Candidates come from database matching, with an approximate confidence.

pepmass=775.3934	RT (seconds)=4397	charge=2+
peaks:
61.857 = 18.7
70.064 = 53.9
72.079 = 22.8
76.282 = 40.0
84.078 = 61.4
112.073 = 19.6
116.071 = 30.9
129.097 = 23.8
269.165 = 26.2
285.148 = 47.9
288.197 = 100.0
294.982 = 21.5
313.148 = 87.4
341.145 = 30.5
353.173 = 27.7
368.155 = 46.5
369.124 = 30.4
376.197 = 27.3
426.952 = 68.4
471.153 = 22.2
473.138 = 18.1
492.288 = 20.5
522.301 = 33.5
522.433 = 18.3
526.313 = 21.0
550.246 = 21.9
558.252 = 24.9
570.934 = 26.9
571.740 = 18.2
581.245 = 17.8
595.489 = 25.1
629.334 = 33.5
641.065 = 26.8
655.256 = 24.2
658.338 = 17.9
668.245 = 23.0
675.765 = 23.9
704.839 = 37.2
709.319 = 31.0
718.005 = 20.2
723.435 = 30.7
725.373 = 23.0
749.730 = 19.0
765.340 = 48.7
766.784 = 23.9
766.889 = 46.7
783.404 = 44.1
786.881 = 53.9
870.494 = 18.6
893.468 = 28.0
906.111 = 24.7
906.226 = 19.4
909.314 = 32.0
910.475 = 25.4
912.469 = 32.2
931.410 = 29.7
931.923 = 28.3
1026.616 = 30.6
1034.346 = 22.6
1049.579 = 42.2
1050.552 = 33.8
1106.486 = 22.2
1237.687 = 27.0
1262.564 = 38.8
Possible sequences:
1. PSGASTGVYEALELR	45%
2. none of these	55%
Assigned peaks:
- 70.06: immonium P
- 72.08: immonium V
- 313.15: b4
- 558.25: b7
- 766.89: precursor-NH3^2+
- 893.47: y7
- 931.41: b10-H2O
- 1049.58: y9

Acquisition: Source organism: Morus alba. Recorded for this sample: material: suspension culture cells; extract: total protein, phenol extraction, tryptic digest. The protease used was trypsin. The peptide ions were fragmented by CID; the mass spectrometer was 6550 iFunnel Q-TOF LC/MS.